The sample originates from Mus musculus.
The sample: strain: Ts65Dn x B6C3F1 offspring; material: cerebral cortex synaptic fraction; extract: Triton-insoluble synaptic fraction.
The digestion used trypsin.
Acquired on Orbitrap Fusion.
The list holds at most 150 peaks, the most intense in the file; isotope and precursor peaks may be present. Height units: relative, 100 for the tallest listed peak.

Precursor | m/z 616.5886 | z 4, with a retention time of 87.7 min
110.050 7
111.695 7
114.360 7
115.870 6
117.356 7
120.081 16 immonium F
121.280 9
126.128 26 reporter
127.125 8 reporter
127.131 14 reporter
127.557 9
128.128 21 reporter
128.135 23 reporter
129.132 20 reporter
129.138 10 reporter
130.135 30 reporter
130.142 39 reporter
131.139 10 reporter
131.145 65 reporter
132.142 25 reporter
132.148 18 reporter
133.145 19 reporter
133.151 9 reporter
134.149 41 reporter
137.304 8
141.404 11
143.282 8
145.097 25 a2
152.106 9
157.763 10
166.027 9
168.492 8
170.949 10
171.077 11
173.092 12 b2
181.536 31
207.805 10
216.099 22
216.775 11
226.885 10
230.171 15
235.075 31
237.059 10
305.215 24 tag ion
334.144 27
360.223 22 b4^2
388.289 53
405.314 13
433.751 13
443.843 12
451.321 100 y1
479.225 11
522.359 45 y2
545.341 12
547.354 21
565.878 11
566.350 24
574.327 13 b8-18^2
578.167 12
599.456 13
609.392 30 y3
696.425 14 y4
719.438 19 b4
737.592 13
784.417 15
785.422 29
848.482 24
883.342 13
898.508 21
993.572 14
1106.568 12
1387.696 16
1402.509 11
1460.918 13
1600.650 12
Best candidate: TANK(+304.21)FEGLSQQASTSSAK(+304.21) - 90%
PTMs: a TMTpro tag on K4 and a TMTpro tag on K18
Chemical formula: C93[13C]14H177N25[15N]4O36
Mass error: -0.4 ppm
Backbone bonds with an ion: 6 of 17
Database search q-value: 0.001
Protein's organism: Mus musculus